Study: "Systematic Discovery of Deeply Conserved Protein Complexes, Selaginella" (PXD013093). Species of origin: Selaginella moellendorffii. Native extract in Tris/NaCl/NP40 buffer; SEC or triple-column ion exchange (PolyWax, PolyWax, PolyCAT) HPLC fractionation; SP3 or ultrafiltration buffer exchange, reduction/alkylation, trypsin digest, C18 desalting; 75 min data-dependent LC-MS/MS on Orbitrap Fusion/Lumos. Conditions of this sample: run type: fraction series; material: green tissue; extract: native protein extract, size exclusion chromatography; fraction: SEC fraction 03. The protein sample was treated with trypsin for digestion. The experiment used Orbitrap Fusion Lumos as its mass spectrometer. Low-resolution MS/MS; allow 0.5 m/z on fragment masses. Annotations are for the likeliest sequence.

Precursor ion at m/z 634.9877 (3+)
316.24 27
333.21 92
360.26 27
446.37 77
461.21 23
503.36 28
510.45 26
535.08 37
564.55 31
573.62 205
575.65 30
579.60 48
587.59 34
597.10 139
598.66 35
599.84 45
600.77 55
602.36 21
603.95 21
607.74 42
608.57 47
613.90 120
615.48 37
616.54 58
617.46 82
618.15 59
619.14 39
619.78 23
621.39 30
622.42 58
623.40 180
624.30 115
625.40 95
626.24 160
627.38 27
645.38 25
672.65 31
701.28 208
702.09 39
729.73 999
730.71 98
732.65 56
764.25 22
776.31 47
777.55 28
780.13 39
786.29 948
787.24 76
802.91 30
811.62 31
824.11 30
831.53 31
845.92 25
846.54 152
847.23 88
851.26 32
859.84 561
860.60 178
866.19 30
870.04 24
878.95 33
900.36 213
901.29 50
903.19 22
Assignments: 701.28 [y14 2+] | 729.73 [y15 2+] | 786.29 [y16 2+] | 859.84 [y17 2+] | 573.62 [y17 3+] | 333.21 [b3] | 446.37 [b4] | 503.36 [b5]
Top candidate: NAM[Oxidation]LGGAVTGALVSFGEHR
Match probability: 99%
Calculated mass: 1901.9418 Da
Mass error: -0.3 ppm
Explained intensity: 49%
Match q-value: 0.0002
Protein match: Uncharacterized protein (SELMODRAFT_141946, D8QWX3)
Position in protein: 102-120
Species: Selaginella moellendorffii
Precursor neutral mass: 1901.941 Da
Residues whose order the peaks leave open: N1-A2, G6-R19